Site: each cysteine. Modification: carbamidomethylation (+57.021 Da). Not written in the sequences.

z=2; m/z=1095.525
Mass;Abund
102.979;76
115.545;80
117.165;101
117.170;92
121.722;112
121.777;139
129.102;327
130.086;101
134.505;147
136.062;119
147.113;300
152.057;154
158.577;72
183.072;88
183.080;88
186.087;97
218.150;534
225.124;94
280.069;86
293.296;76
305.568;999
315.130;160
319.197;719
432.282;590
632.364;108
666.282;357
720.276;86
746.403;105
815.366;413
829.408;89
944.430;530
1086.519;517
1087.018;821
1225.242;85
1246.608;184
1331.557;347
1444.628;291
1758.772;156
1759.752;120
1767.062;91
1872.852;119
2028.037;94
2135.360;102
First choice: ELTERAEDEEEINAELTAK
Reliability: 0.99
Close rivals: none found
Modified residues: none | Monoisotopic mass: 2189.0336 Da | Intensity explained: 66% | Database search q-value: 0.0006 | From protein: Myosin-4 (Myh4, Q5SX39) | Location: 925-943
Identified fragments:
147.113  y1
218.150  y2
319.197  y3
432.282  y4
632.364  y6
746.403  y7
1246.608  y11
829.408  b7
944.430  b8
1331.557  b11
666.282  b11++
815.366  b14++
1758.772  b15
129.102  y1-H2O
130.086  y1-NH3
225.124  b2-H2O
1086.519  parent-H2O++
1087.018  parent-NH3++
186.087  int NA
315.130  int NAE

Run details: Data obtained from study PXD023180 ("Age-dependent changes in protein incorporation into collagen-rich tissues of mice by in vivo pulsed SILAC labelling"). Taxon: Mus musculus. Bone/cartilage: DTT/IAA, 4 M GuHCl, trypsin; plasma and cryomilled skin: urea/SDS extraction, methanol/chloroform precipitation, trypsin; C18 SPE. Nano-LC (50 cm EASY-Spray, 60 min gradient) on Orbitrap Fusion Lumos or Q Exactive HF. Recorded for this sample: treatment: pulsed SILAC heavy lysine diet. The digestion used trypsin. Fragmentation = HCD.